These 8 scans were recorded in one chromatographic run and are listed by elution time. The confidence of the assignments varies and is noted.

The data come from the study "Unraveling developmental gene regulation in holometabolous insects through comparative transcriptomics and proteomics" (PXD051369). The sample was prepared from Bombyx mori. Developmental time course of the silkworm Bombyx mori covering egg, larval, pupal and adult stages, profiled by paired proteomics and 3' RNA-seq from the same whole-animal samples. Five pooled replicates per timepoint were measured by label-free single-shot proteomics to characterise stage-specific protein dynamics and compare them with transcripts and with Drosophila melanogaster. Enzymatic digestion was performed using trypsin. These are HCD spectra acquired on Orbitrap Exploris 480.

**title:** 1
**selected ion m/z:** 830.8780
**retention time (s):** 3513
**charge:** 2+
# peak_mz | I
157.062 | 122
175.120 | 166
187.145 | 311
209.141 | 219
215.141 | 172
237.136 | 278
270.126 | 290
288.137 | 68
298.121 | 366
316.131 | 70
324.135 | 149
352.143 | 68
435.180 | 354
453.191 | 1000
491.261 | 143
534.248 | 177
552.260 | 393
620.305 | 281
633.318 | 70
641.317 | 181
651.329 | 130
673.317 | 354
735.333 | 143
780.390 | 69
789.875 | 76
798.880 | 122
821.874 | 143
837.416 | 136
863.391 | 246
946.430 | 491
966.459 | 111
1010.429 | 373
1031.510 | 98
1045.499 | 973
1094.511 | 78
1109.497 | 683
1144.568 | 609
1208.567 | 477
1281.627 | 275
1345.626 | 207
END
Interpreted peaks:
175.120,y1 +R
491.261,y4 +STQ
620.305,y5 +E
735.333,y6 +D
863.391,y7 +Q
1010.429,y8 +M[Oxidation]
1109.497,y9 +V
1208.567,y10 +V
1345.626,y11 +H
673.317,y11++
316.131,b2 +[Acetyl]-SW
453.191,b3 +H
552.260,b4 +V
651.329,b5 +V
946.430,y8-CH4SO
1045.499,y9-CH4SO
1144.568,y10-CH4SO
1281.627,y11-CH4SO
641.317,y11-CH4SO++
298.121,b2-H2O
435.180,b3-H2O
534.248,b4-H2O
633.318,b5-H2O
288.137,a2
798.880,precursor-CH4SO++
821.874,precursor-H2O++
209.141,internal HV-CO
237.136,internal HV
Peptide candidates:
  [Acetyl]-SWHVVM[Oxidation]QDESTQR (fairly confident, 90%)
Explained intensity: 84%; Backbone bonds with an ion: 9 of 12

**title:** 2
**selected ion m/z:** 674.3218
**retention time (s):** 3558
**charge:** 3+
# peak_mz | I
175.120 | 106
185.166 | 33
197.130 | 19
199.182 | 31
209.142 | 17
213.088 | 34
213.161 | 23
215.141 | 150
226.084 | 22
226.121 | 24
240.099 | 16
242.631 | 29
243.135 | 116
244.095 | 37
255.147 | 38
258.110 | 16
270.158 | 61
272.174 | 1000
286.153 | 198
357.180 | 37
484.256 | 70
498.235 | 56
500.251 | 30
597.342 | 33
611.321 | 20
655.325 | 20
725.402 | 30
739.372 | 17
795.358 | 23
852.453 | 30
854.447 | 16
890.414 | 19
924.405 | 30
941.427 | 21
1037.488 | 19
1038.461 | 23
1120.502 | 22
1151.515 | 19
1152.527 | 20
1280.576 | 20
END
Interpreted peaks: none made
Peptide candidates: not identified

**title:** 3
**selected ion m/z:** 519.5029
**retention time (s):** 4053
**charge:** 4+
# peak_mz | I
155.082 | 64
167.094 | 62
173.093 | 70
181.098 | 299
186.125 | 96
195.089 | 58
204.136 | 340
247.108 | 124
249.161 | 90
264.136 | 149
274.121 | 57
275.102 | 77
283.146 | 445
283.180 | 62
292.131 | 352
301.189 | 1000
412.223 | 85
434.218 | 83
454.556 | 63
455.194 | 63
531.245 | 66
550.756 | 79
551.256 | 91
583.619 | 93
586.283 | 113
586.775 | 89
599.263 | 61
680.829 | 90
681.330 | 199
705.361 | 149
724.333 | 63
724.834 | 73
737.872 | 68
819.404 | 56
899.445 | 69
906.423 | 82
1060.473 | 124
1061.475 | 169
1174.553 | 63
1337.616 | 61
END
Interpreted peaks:
204.136,y2 +GK
301.189,y3 +P
705.361,y7
899.445,y9 +GH
680.829,y13++
186.125,y2-H2O
283.180,y3-H2O
412.223,y4-H2O
283.146,a2
155.082,internal PG
167.094,internal GH-CO
195.089,internal GH
264.136,internal YQ-CO
292.131,internal YQ
455.194,internal YQY
Peptide candidates:
  FYQYIHD[Dehydrated]QVGHGAFEPGK (doubtful, 35%)
  other (leaning, 65%)

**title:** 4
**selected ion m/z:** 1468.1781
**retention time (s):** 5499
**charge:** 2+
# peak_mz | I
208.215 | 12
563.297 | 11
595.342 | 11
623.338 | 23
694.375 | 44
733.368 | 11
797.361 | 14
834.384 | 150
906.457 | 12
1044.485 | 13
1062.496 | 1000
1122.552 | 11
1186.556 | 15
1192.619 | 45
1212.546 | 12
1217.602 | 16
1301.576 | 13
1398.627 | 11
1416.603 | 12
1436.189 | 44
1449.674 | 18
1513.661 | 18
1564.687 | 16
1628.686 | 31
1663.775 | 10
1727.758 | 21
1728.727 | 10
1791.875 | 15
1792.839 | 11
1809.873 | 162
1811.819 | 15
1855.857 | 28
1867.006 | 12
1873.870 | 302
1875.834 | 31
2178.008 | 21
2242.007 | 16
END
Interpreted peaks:
563.297,y4
797.361,y6 +M[Oxidation]S
2242.007,y18
623.338,b6
694.375,b7 +A
906.457,b9 +PD
733.368,y6-CH4SO
2178.008,y18-CH4SO
595.342,a6
1436.189,precursor-CH4SO++
Peptide candidates:
  AIVMAHAPDH[Carbamidomethyl]VEFSVSFQDM[Oxidation]SPQYR (doubtful, 20%)
  AIVMAHAPDHVEFSVSFQD[Carbamidomethyl]M[Oxidation]SPQYR (doubtful, 10%)
  other (leaning, 70%)
Same sequence; the site is what is uncertain.

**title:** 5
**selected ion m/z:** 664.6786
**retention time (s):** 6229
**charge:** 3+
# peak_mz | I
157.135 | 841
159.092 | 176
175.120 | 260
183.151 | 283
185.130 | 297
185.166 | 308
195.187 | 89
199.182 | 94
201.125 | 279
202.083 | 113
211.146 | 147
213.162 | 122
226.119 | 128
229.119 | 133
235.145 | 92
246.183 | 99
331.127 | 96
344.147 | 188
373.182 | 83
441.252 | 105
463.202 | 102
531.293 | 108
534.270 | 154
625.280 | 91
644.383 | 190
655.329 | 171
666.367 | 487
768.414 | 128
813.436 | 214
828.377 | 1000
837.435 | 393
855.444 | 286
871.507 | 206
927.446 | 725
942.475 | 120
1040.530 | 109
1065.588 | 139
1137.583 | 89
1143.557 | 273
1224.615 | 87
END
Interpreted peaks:
175.120,y1 +R
534.270,y4 +N[Ammonia-loss]YV
828.377,y6 +YM
927.446,y7 +V
1040.530,y8 +I
1137.583,y9 +P
1224.615,y10 +S
213.162,b2 +IV
655.329,b6
768.414,b7 +L
855.444,b8 +S
1065.588,b10 +PI
837.435,b8-H2O
185.166,a2
157.135,internal AL-CO
183.151,internal PI-CO
185.130,internal AL
201.125,internal LS
211.146,internal PI
Peptide candidates:
  IVSM[Oxidation]HALSPIVYMN[Ammonia-loss]YVR (tentative, 60%)
  IVSMH[Oxidation]ALSPIVYMN[Ammonia-loss]YVR (doubtful, 10%)
  other (doubtful, 30%)
Same sequence; the site is what is uncertain.

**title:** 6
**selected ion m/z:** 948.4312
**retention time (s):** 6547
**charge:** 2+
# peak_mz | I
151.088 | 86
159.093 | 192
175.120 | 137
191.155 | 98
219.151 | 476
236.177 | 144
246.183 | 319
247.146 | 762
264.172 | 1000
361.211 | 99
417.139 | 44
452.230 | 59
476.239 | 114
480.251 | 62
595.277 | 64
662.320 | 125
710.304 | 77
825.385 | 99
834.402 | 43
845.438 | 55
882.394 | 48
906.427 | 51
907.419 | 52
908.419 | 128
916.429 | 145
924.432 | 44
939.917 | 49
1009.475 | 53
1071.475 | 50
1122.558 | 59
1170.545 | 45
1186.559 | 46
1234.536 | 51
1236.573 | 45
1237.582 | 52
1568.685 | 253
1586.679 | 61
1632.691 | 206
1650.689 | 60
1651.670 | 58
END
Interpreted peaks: none made
Peptide candidates: not identified

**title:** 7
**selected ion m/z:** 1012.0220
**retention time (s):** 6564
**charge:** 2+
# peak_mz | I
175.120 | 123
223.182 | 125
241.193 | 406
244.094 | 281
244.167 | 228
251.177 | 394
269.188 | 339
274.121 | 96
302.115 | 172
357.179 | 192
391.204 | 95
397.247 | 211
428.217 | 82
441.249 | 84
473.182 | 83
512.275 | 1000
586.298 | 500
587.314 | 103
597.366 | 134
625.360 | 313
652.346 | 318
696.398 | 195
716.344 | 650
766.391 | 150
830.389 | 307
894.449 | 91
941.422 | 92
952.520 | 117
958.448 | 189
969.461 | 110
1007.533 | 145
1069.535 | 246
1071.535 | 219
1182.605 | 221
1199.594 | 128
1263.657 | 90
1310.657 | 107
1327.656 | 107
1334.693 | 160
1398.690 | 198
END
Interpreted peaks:
244.167,y2 +PK
391.204,y3 +M[Oxidation]
716.344,y6 +PNN
830.389,y7 +N
958.448,y8 +Q
1071.535,y9 +L
1199.594,y10 +Q
1327.656,y11 +Q
1398.690,y12 +A
269.188,b2 +[Acetyl]-IL
397.247,b3 +Q
512.275,b4 +D
625.360,b5 +I
696.398,b6 +A
952.520,b8 +QQ
441.249,y4-CH4SO
652.346,y6-CH4SO
766.391,y7-CH4SO
894.449,y8-CH4SO
941.422,y8-NH3
1007.533,y9-CH4SO
1263.657,y11-CH4SO
1334.693,y12-CH4SO
251.177,b2-H2O
241.193,a2
597.366,a5
244.094,internal QD
357.179,internal LQD
428.217,internal QDIA
473.182,internal PNNM[Oxidation]
Peptide candidates:
  [Acetyl]-ILQDIAQQLQNPNNM[Oxidation]PK (fairly confident, 90%)
Explained intensity: 80%; Backbone bonds with an ion: 12 of 16

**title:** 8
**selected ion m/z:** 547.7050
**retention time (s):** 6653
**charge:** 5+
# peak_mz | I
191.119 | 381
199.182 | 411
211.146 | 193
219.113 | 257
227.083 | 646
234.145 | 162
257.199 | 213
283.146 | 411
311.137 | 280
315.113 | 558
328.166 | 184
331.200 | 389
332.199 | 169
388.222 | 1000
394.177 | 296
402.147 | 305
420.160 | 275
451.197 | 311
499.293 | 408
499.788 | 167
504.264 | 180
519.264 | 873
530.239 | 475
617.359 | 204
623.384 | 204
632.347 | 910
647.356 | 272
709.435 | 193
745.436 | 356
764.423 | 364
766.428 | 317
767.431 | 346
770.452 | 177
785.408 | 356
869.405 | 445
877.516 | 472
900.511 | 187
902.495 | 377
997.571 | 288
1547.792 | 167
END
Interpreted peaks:
234.145,y2 +SK
331.200,y3 +P
388.222,y4 +G
519.264,y5 +M
632.347,y6 +L
745.436,y7 +L
257.199,b2 +KK
623.384,b11++
902.495,b17++
Peptide candidates:
  KKPVALLMH[Carbamidomethyl]GLLGSADDWLLMGPSK (doubtful, 20%)
  KKPVALLM[Carbamidomethyl]HGLLGSADDWLLMGPSK (doubtful, 5%)
  KK[Carbamidomethyl]PVALLMHGLLGSADDWLLMGPSK (doubtful, 5%)
  other (leaning, 70%)
Same sequence; the site is what is uncertain.